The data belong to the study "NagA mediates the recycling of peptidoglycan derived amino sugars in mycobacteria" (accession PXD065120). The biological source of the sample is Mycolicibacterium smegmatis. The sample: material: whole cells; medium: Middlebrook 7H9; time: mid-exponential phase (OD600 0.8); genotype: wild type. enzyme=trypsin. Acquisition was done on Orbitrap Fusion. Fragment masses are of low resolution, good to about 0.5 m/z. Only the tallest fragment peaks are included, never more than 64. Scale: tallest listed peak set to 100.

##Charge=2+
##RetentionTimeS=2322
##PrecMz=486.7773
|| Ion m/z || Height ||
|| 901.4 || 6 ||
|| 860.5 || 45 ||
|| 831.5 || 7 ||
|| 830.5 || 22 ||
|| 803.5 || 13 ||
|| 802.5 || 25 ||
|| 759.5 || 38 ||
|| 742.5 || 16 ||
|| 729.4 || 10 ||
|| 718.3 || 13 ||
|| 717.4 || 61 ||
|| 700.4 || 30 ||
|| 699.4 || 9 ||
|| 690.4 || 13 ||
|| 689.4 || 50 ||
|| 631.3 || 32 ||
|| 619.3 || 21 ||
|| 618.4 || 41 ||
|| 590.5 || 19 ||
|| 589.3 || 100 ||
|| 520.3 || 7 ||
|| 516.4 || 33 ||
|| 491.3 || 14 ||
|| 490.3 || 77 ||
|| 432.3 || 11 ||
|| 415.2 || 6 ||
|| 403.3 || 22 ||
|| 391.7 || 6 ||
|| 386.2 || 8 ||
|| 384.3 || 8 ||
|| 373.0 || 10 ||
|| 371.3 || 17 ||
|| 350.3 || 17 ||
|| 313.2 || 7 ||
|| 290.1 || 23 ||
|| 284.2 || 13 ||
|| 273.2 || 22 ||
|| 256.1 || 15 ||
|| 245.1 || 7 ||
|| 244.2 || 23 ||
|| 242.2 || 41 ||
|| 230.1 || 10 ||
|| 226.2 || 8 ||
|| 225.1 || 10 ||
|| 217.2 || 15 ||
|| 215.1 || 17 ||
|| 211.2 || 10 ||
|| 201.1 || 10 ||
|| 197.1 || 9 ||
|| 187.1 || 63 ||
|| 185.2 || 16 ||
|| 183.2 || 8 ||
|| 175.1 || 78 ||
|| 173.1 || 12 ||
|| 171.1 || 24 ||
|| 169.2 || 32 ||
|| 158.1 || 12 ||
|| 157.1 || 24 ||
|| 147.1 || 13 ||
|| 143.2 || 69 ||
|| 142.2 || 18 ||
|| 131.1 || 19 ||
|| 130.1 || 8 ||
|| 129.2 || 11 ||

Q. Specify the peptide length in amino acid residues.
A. Residues: 9.

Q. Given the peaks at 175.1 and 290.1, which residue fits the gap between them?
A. It works out to 115.0, which fits aspartate (D) (residue mass 115.0).

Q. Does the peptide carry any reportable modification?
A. No.

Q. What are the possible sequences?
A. AALQVSIDR
Confidence: very strong, 99%

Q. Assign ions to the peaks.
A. 143.2 -> b2+, 157.1 -> y1-H2O+, 175.1 -> y1+, 256.1 -> b3+, 273.2 -> y2-NH3+, 290.1 -> y2+, 384.3 -> b4+, 386.2 -> y3-NH3+, 403.3 -> y3+, 490.3 -> y4+, 491.3 -> y4+ M+1, 589.3 -> y5+, 590.5 -> y5+ M+1, 699.4 -> y6-H2O+, 717.4 -> y6+, 718.3 -> y6+ M+1, 830.5 -> y7+, 831.5 -> y7+ M+1, 901.4 -> y8+

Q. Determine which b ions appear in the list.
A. b2, b3 and b4.

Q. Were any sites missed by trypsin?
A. Missed cleavages: none.

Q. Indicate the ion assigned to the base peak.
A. For m/z 589.3, the assignment is y5+: the last 5 residues (VSIDR), charge 1+.

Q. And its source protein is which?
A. Histidinol dehydrogenase (hisD, A0QX81), residues 92 to 100.